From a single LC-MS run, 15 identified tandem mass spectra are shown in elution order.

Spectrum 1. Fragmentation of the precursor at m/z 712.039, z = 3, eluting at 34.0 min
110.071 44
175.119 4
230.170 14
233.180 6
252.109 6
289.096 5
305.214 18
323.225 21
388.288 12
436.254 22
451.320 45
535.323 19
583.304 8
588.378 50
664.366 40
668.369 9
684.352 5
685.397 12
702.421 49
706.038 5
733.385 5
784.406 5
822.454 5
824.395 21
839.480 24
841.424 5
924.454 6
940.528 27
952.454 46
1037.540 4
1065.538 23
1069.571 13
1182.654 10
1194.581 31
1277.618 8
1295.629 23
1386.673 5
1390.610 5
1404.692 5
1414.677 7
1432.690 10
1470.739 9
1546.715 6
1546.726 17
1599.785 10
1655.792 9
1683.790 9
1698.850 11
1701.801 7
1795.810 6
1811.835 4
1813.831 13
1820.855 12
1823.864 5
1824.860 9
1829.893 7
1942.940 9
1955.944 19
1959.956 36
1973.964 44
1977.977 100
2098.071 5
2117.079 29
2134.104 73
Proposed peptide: (+304.21)-MVEC(+57.02)QLETHNHK(+304.21) (prob. 99%)
Monoisotopic mass: 2133.0956 Da
Matched intensity: 64%
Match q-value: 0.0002
Annotated peaks:
y1	451.320
y2	588.378
y3	702.421
y4	839.480
y5	940.528
y6	1069.571
y7	1182.654
y9	1470.739
y10	1599.785
y11	1698.850
b1	436.254
b2	535.323
b3	664.366
b4	824.395
b5	952.454
b6	1065.538
b7	1194.581
b8	1295.629
b9	1432.690
b10	1546.726
b11	1683.790
y3-NH3	685.397
y4-NH3	822.454
y11-NH3++	841.424
b8-H2O	1277.618
b9-H2O	1414.677
a5	924.454
a6	1037.540
a9	1404.692
a11	1655.792
precursor-H2O+++	706.038
precursor	2134.104
int. HN	252.109
int. C(+57.02)Q	289.096
immonium H	110.071
tag ion	305.214

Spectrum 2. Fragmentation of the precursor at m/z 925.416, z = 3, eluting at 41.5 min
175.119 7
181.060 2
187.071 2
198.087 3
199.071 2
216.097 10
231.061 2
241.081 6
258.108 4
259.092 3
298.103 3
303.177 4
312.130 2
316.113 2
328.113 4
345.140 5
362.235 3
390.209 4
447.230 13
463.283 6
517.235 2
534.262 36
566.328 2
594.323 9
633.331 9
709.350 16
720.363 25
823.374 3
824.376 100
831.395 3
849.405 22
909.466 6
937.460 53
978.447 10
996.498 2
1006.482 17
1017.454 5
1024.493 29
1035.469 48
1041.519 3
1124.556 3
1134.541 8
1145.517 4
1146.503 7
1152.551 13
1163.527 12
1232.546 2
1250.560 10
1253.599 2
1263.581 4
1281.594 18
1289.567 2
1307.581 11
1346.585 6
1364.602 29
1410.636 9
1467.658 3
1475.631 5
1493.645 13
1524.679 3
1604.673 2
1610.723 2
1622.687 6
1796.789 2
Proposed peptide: (+304.21)-GTMDDISQEEGGSQGEESVSGSQR (prob. 99%)
Monoisotopic mass: 2773.2269 Da
Matched intensity: 97%
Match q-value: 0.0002
Annotated peaks:
y1	175.119
y2	303.177
y3	390.209
y4	447.230
y5	534.262
y6	633.331
y7	720.363
y8	849.405
y9	978.447
y10	1035.469
y11	1163.527
y12	1250.560
y13	1307.581
y14	1364.602
y15	1493.645
y16	1622.687
b1	362.235
b2	463.283
b3	594.323
b4	709.350
b5	824.376
b6	937.460
b7	1024.493
b8	1152.551
b9	1281.594
b10	1410.636
b11	1467.658
b12	1524.679
b15	1796.789
y5-NH3	517.235
y8-H2O	831.395
y10-H2O	1017.454
y11-H2O	1145.517
y11-NH3	1146.503
y12-H2O	1232.546
y13-H2O	1289.567
y14-H2O	1346.585
y15-H2O	1475.631
y16-H2O	1604.673
b7-H2O	1006.482
b8-H2O	1134.541
b9-H2O	1263.581
a3	566.328
a6	909.466
a7	996.498
a8	1124.556
a9	1253.599
int. EG	187.071
int. SQ-H2O	198.087
int. SQ	216.097
int. DD	231.061
int. EE-H2O	241.081
int. QE	258.108
int. EE	259.092
int. EEG-H2O	298.103
int. EEG	316.113
int. SQE	345.140

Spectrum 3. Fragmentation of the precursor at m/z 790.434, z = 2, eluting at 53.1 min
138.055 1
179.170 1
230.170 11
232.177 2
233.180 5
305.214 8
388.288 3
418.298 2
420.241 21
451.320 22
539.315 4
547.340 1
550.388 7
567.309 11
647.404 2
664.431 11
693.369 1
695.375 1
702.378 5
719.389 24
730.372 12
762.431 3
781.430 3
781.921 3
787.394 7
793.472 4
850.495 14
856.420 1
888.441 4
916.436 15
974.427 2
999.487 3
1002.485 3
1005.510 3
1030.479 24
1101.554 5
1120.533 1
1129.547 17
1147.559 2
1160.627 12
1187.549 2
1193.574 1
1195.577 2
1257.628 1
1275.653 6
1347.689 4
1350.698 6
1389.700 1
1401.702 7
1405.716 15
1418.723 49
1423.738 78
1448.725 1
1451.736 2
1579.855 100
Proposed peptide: (+304.21)-DFYGENVK(+304.21) (prob. 99%)
Monoisotopic mass: 1578.8539 Da
Matched intensity: 56%
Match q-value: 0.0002
Annotated peaks:
y1	451.320
y2	550.388
y3	664.431
y4	793.472
y5	850.495
y7	1160.627
b1	420.241
b2	567.309
b3	730.372
b4	787.394
b5	916.436
b6	1030.479
b7	1129.547
y3-NH3	647.404
a2	539.315
a3	702.378
a5	888.441
a6	1002.485
a7	1101.554
precursor-H2O++	781.430
precursor-NH3++	781.921
precursor	1579.855
tag ion	305.214

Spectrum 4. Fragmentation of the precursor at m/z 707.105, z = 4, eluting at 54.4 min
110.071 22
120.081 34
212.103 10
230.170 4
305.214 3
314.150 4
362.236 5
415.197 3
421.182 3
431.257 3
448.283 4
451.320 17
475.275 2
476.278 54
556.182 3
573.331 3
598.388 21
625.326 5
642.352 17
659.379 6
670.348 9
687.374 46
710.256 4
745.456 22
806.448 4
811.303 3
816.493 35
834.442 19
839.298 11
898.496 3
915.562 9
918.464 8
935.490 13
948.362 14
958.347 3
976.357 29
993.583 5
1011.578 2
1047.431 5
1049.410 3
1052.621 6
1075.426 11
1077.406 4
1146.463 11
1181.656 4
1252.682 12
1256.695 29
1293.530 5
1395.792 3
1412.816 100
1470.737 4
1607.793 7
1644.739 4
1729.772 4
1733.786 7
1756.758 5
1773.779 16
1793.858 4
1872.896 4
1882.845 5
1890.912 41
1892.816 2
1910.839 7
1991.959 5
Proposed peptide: (+304.21)-GNPNFTPGEHC(+57.02)EEHVAFFK(+304.21) (prob. 99%)
Monoisotopic mass: 2824.3888 Da
Matched intensity: 61%
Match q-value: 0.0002
Annotated peaks:
y1	451.320
y2	598.388
y3	745.456
y4	816.493
y5	915.562
y6	1052.621
y7	1181.656
y9	1470.737
y10	1607.793
y12	1793.858
y13	1890.912
y14	1991.959
b1	362.236
b2	476.278
b3	573.331
b4	687.374
b5	834.442
b6	935.490
b12	1644.739
b13	1773.779
b14	1910.839
y13-H2O	1872.896
b4-NH3	670.348
b6-NH3	918.464
b13-NH3	1756.758
b14-H2O	1892.816
a2	448.283
a4	659.379
a5	806.448
a14	1882.845
int. NP	212.103
int. PGEH	421.182
int. EHC(+57.02)E	556.182
int. PGEHC(+57.02)E	710.256
immonium H	110.071
immonium F	120.081
tag ion	305.214

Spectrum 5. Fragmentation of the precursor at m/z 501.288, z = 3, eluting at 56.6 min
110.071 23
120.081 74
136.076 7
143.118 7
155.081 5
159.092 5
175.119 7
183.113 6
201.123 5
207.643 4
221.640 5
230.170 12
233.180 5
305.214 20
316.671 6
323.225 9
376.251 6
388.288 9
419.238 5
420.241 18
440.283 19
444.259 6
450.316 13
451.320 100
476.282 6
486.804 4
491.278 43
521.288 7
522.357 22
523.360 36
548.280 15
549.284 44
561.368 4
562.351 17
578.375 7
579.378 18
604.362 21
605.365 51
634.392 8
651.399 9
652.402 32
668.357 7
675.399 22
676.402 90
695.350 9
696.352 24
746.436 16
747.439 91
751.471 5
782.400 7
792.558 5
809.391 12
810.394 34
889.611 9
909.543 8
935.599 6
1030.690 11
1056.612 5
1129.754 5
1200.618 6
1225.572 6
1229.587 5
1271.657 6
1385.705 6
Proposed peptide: (+304.21)-DEFNLQK(+304.21) (prob. 99%)
Monoisotopic mass: 1500.8433 Da
Matched intensity: 34%
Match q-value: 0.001
Annotated peaks:
y1	451.320
y2	579.378
b1	420.241
b2	549.284
b3	696.352
b4	810.394
y2-H2O	561.368
y2-NH3	562.351
a2	521.288
a3	668.357
a4	782.400
immonium F	120.081
tag ion	305.214

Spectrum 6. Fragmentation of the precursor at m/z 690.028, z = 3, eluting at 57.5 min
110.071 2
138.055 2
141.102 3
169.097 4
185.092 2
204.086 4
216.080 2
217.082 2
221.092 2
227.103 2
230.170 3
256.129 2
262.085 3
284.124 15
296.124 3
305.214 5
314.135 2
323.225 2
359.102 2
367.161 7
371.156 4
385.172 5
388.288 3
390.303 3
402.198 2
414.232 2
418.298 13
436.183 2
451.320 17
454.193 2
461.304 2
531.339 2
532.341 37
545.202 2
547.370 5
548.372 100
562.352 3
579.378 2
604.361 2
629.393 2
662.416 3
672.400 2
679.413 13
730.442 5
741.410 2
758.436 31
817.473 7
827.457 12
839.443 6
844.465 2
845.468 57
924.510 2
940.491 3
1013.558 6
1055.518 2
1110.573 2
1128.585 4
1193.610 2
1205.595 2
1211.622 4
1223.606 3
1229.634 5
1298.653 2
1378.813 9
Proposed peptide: (+304.21)-INPESPADTC(+57.02)MPK(+304.21) (prob. 99%)
Monoisotopic mass: 2067.0626 Da
Matched intensity: 84%
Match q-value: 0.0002
Annotated peaks:
y1	451.320
y2	548.372
y3	679.413
y4	839.443
y5	940.491
y6	1055.518
y8	1223.606
b1	418.298
b2	532.341
b3	629.393
b4	758.436
b5	845.468
b7	1013.558
b8	1128.585
b9	1229.634
y8-H2O	1205.595
b4-NH3	741.410
b5-H2O	827.457
b6-H2O	924.510
b8-H2O	1110.573
b9-H2O	1211.622
a1	390.303
a4	730.442
a5	817.473
int. PA-CO	141.102
int. PA	169.097
int. SP	185.092
int. ES	217.082
int. PE	227.103
int. SPA	256.129
int. TC(+57.02)	262.085
int. PAD	284.124
int. PES-H2O	296.124
int. PES	314.135
int. SPAD	371.156
int. ESPA	385.172
int. PADTC(+57.02)	545.202
tag ion	305.214

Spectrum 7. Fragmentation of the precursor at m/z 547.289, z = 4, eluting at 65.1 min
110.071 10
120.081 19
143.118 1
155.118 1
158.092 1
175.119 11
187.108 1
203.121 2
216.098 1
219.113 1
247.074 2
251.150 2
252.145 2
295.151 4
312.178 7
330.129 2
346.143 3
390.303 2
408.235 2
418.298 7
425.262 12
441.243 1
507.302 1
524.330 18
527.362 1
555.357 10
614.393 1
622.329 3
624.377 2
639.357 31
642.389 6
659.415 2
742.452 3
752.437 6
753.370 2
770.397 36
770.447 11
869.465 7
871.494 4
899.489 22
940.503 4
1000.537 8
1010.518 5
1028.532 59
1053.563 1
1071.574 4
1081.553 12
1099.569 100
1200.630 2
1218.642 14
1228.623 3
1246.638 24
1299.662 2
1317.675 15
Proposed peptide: (+304.21)-IHSQEEAFAVMDVLHR (prob. 99%)
Monoisotopic mass: 2185.1275 Da
Matched intensity: 98%
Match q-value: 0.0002
Annotated peaks:
y1	175.119
y2	312.178
y3	425.262
y4	524.330
y5	639.357
y6	770.397
y7	869.465
y8	940.503
b1	418.298
b2	555.357
b3	642.389
b4	770.447
b5	899.489
b6	1028.532
b7	1099.569
b8	1246.638
b9	1317.675
y1-NH3	158.092
y2-NH3	295.151
y3-NH3	408.235
y4-NH3	507.302
y5-NH3	622.329
y6-NH3	753.370
b3-H2O	624.377
b4-H2O	752.437
b5-H2O++	441.243
b6-H2O	1010.518
b7-H2O	1081.553
b8-H2O	1228.623
b9-H2O	1299.662
a1	390.303
a2	527.362
a3	614.393
a4	742.452
a5	871.494
a6	1000.537
a7	1071.574
a8	1218.642
int. SQ	216.098
int. AF	219.113
int. MD	247.074
int. LH	251.150
int. EEA	330.129
int. VMD	346.143
immonium H	110.071
immonium F	120.081

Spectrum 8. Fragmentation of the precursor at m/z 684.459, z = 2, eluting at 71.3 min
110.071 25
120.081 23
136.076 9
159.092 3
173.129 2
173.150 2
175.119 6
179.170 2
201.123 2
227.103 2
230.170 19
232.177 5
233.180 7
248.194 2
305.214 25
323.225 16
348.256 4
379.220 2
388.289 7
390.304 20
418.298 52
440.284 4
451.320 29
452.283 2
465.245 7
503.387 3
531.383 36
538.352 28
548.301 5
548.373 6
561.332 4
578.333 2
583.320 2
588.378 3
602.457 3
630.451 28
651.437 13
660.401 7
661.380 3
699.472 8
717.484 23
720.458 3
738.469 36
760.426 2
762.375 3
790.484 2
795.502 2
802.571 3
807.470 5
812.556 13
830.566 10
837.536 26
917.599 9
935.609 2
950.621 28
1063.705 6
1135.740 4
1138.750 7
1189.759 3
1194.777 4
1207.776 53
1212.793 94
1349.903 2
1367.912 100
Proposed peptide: (+304.21)-IIVSISK(+304.21) (prob. 99%)
Monoisotopic mass: 1366.9045 Da
Matched intensity: 57%
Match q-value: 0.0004
Annotated peaks:
y1	451.320
y2	538.352
y3	651.437
y4	738.469
y5	837.536
y6	950.621
b1	418.298
b2	531.383
b3	630.451
b4	717.484
b5	830.566
b6	917.599
y4-H2O	720.458
b4-H2O	699.472
b5-H2O	812.556
a1	390.304
a2	503.387
a3	602.457
a5	802.571
precursor	1367.912
int. SI-CO	173.129
int. SI	201.123
tag ion	305.214

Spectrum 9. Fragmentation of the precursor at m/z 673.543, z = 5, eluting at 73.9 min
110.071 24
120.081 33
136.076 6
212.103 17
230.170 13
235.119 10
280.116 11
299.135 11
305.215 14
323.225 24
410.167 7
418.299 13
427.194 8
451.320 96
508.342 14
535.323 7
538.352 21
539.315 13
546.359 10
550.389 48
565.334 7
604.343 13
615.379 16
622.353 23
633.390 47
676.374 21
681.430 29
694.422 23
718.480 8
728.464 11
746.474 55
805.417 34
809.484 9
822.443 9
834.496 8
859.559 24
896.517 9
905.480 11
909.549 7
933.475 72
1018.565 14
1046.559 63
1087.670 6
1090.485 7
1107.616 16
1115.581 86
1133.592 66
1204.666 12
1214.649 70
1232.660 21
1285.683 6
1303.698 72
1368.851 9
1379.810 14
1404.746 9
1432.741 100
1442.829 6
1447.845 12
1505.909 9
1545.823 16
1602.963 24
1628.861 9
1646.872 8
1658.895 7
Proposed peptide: (+304.21)-AYHEQLSVAEITSSC(+57.02)FEPNSQMVK(+304.21) (prob. 99%)
Monoisotopic mass: 3362.6772 Da
Matched intensity: 68%
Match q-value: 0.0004
Annotated peaks:
y1	451.320
y2	550.389
y3	681.430
y4	809.484
y5	896.517
y7	1107.616
b2	539.315
b3	676.374
b4	805.417
b5	933.475
b6	1046.559
b7	1133.592
b8	1232.660
b9	1303.698
b10	1432.741
b11	1545.823
b12	1646.872
b7-H2O	1115.581
b8-H2O	1214.649
b9-H2O	1285.683
b12-H2O	1628.861
a5	905.480
a6	1018.565
a8	1204.666
a10	1404.746
int. PN	212.103
int. PNS	299.135
int. PNSQ	427.194
immonium H	110.071
immonium F	120.081
immonium Y	136.076
tag ion	305.215

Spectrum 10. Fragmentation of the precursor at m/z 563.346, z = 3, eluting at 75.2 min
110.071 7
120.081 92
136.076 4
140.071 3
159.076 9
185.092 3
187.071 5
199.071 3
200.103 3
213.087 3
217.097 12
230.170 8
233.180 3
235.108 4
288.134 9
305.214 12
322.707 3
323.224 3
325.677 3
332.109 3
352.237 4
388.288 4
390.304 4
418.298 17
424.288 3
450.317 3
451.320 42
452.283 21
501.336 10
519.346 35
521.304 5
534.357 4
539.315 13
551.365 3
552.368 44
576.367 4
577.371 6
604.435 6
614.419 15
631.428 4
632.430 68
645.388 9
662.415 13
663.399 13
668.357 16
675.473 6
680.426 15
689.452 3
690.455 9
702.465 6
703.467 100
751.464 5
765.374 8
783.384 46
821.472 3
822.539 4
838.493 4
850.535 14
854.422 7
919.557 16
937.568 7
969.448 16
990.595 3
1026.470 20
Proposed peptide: (+304.21)-LTLAFSAQTK(+304.21) (prob. 99%)
Monoisotopic mass: 1687.0166 Da
Matched intensity: 68%
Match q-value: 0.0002
Annotated peaks:
y1	451.320
y2	552.368
y3	680.426
y4	751.464
y5	838.493
b1	418.298
b2	519.346
b3	632.430
b4	703.467
b5	850.535
b6	937.568
y2-H2O	534.357
y3-H2O	662.415
y3-NH3	663.399
y5-NH3	821.472
b2-H2O	501.336
b3-H2O	614.419
b6-H2O	919.557
b7-H2O	990.595
a1	390.304
a3	604.435
a4	675.473
a5	822.539
int. SA	159.076
int. AQ	200.103
int. FS-H2O	217.097
int. FS	235.108
immonium F	120.081
tag ion	305.214

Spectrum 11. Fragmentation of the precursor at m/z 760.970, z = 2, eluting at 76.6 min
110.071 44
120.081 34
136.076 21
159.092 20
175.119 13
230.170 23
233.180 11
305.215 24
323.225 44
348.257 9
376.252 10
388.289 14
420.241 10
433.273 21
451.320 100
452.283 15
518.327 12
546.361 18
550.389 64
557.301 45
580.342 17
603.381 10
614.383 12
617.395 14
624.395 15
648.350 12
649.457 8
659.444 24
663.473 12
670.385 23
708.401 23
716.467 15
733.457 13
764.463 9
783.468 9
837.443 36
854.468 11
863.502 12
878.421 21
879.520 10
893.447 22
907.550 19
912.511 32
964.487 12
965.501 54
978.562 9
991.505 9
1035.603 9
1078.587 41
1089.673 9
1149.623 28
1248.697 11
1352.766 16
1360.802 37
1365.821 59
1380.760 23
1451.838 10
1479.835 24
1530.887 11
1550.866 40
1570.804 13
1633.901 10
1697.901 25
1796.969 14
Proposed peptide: (+304.21)-QLLTFYK(+304.21) (prob. 95%)
Monoisotopic mass: 1519.9259 Da
Matched intensity: 20%
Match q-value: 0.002
Annotated peaks:
y1	451.320
y2	614.383
b1	433.273
b2	546.361
b3	659.444
b5	907.550
immonium F	120.081
immonium Y	136.076
tag ion	305.215

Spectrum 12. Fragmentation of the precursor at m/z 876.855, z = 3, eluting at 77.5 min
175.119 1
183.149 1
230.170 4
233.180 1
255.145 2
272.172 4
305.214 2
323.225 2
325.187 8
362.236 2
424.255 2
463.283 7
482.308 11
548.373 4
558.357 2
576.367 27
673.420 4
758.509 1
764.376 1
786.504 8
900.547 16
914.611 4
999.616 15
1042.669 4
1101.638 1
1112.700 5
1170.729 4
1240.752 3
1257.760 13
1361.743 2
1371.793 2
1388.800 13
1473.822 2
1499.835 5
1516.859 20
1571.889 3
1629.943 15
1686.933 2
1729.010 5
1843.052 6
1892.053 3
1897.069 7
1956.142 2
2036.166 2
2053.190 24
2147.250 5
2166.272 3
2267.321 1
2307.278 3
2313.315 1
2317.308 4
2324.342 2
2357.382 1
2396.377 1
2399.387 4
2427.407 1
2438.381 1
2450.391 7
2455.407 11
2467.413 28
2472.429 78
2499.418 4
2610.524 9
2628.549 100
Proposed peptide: (+304.21)-GTLPLNVIQMSQQK(+304.21)PLPR (prob. 99%)
Monoisotopic mass: 2627.5442 Da
Matched intensity: 65%
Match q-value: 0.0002
Annotated peaks:
y1	175.119
y2	272.172
y4	482.308
y5	914.611
y6	1042.669
y7	1170.729
y8	1257.760
y9	1388.800
y10	1516.859
y11	1629.943
y12	1729.010
y13	1843.052
y14	1956.142
y15	2053.190
y16	2166.272
y17	2267.321
b1	362.236
b2	463.283
b3	576.367
b4	673.420
b5	786.504
b6	900.547
b7	999.616
b8	1112.700
b9	1240.752
b10	1371.793
b14	2147.250
b16	2357.382
y2-NH3	255.145
y10-NH3	1499.835
y15-NH3	2036.166
b3-H2O	558.357
a3	548.373
a5	758.509
precursor	2628.549
int. PLN	325.187
int. PLNV	424.255
tag ion	305.214

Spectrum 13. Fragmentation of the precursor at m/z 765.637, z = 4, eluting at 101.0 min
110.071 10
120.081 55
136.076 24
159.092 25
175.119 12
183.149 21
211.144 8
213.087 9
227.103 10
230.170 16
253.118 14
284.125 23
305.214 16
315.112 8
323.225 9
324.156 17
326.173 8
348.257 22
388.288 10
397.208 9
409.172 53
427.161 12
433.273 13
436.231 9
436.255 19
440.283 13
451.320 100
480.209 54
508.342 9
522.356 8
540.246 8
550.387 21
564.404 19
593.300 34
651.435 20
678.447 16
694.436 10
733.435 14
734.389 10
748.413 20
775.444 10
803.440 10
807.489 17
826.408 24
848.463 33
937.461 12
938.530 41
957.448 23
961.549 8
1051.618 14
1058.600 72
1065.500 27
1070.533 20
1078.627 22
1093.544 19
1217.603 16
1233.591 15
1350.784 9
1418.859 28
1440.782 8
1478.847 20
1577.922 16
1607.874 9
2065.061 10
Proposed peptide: (+304.21)-QC(+57.02)PIM(+15.99)DPAWEAPEGVPIDAIIFGGR (prob. 99%)
Monoisotopic mass: 3058.5217 Da
Matched intensity: 32%
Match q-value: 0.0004
Annotated peaks:
y1	175.119
y4	436.231
y7	733.435
y8	848.463
y9	961.549
y10	1058.600
y14	1440.782
b1	433.273
b2	593.300
b4	803.440
b6	1065.500
b8	1233.591
a4	775.444
int. DPA	284.125
int. PID	326.173
int. PIDA	397.208
immonium F	120.081
immonium W	159.092
tag ion	305.214

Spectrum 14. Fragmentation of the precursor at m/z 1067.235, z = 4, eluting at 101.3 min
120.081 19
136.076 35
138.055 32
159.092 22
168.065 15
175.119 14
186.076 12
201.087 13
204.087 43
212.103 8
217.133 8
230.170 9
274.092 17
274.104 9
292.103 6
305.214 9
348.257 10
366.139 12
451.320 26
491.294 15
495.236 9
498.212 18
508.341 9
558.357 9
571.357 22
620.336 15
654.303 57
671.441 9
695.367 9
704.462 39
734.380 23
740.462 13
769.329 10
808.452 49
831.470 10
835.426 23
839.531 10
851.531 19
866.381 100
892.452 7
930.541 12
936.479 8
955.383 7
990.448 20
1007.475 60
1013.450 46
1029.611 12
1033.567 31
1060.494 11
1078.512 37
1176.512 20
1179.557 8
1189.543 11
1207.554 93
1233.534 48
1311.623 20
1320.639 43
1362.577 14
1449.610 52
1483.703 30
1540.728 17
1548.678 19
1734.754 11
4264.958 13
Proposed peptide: (+304.21)-WENTGDAELYGPFTSAQMQTWVSEGYFPDGVYC(+57.02)R (prob. 99%)
Monoisotopic mass: 4264.9107 Da
Matched intensity: 65%
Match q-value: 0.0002
Annotated peaks:
y1	175.119
y3	498.212
y5	654.303
y6	769.329
y7	866.381
y8	1013.450
y9	1176.512
y10	1233.534
y11	1362.577
y12	1449.610
y13	1548.678
y14	1734.754
b1	491.294
b2	620.336
b3	734.380
b4	835.426
b5	892.452
b6	1007.475
b7	1078.512
b8	1207.554
b9	1320.639
b10	1483.703
b11	1540.728
b6-NH3	990.448
b7-H2O	1060.494
b8-H2O	1189.543
a8	1179.557
int. AE	201.087
int. TGD	274.104
immonium F	120.081
immonium Y	136.076
immonium W	159.092
tag ion	305.214

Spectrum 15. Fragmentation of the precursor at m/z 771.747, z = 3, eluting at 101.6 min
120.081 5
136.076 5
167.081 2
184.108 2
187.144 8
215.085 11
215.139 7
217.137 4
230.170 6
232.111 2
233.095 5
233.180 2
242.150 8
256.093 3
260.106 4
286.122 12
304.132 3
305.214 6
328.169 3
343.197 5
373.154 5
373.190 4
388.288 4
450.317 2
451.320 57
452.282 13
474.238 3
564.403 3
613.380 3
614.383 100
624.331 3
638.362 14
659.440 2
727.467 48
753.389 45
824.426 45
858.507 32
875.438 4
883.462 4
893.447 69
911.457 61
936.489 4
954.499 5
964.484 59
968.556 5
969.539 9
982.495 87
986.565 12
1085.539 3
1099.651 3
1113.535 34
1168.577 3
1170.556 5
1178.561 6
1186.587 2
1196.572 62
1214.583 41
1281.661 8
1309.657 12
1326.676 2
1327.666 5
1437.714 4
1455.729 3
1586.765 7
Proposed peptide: (+304.21)-FWDASAMTLQMLYK(+304.21) (prob. 99%)
Monoisotopic mass: 2312.2194 Da
Matched intensity: 92%
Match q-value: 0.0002
Annotated peaks:
y1	451.320
y2	614.383
y3	727.467
y4	858.507
y5	986.565
y6	1099.651
b1	452.282
b2	638.362
b3	753.389
b4	824.426
b5	911.457
b6	982.495
b7	1113.535
b8	1214.583
b9	1327.666
b10	1455.729
b11	1586.765
y5-NH3	969.539
b5-H2O	893.447
b6-H2O	964.484
b8-H2O	1196.572
b9-H2O	1309.657
b10-H2O	1437.714
a5	883.462
a6	954.499
a7	1085.539
a8	1186.587
int. TL-CO	187.144
int. MT-H2O	215.085
int. TL	215.139
int. QM-CO	232.111
int. MT	233.095
int. LQ	242.150
int. QM	260.106
int. AMT-H2O	286.122
int. AMT	304.132
int. TLQ	343.197
int. LQM	373.190
int. MTLQ	474.238
immonium F	120.081
immonium Y	136.076
tag ion	305.214

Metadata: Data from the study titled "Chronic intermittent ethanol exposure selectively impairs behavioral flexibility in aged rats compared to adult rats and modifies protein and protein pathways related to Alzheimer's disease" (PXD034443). organism=Rattus norvegicus. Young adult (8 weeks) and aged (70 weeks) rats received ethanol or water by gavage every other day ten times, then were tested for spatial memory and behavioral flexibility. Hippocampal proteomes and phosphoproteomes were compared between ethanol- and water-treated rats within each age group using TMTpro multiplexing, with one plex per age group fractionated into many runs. Protein cleavage by trypsin. Instrument | Q Exactive HF.